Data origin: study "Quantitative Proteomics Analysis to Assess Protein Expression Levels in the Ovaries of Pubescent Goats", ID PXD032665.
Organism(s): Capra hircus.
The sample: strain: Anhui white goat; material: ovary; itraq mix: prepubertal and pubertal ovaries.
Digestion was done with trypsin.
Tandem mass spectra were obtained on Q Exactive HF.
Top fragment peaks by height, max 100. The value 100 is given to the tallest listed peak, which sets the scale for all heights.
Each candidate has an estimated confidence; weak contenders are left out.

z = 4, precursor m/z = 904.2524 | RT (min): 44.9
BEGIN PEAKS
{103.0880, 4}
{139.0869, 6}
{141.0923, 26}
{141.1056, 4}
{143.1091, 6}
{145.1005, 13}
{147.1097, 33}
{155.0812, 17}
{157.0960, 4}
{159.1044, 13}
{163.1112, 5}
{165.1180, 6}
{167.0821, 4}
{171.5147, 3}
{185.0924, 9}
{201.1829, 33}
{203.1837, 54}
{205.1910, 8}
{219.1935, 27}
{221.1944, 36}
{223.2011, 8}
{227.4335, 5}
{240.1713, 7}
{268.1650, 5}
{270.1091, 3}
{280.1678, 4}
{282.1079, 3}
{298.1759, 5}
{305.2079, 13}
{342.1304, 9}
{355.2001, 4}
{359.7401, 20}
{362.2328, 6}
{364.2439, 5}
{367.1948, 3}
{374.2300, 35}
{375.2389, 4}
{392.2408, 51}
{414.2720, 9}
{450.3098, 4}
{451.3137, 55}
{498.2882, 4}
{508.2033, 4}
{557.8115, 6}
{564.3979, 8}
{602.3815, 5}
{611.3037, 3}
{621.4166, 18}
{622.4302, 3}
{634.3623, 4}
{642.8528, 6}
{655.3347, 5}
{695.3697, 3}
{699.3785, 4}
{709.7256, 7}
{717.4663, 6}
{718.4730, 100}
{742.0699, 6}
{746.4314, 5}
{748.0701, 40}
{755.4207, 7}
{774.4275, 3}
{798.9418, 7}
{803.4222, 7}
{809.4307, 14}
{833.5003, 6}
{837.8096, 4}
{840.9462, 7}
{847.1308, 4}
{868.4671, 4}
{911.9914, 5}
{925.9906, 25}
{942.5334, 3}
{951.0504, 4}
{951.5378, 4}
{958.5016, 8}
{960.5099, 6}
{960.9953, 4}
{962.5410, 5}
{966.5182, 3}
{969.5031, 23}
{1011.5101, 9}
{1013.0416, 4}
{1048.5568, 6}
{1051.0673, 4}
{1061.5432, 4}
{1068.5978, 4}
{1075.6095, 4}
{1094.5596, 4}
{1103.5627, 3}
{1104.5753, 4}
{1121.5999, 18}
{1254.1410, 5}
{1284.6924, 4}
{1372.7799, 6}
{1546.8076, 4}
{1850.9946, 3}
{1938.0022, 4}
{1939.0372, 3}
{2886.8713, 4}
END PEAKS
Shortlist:
1. [+304.2054]-SPLGSPDRPWAK[+304.2054]PEDPSILEDPGIK[+304.2054] [99%]
Modifications: an iTRAQ 8-plex tag on the N-terminus, an iTRAQ 8-plex tag on K12 and an iTRAQ 8-plex tag on K25 | Molecular formula: C142[13C]21H261N40[15N]3O48 | Calculated mass: 3612.9920 Da | Mass error: -3.2 ppm | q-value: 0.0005 | Neutral mass: 3612.980 Da | Termini: one end was not made by the enzyme | Residues whose order the peaks leave open: P2-L3, G4-S5, P6-D7, P9-W10, A11-K12, P13-E14, P16-S17
Peak annotations: 451.31 is y1; 564.40 is y2; 621.42 is y3; 718.47 is y4; 359.74 is y4^2; 833.50 is y5; 962.54 is y6; 1075.61 is y7; 1372.78 is y10; 392.24 is b1; 602.38 is b3; 746.43 is b5; 958.50 is b7; 557.81 is b8^2; 699.38 is b10^2; 951.05 is b12^2; 634.36 is b12^3; 709.73 is b14^3; 1121.60 is b15^2; 748.07 is b15^3; 809.43 is b17^3; 847.13 is b18^3; 942.53 is b12-NH3^2; 364.24 is a1; 268.17 is internal-PLG; 270.11 is internal-DPG; 298.18 is internal-PSI; 342.13 is internal-PED; 774.43 is internal-K[+304.2054]PED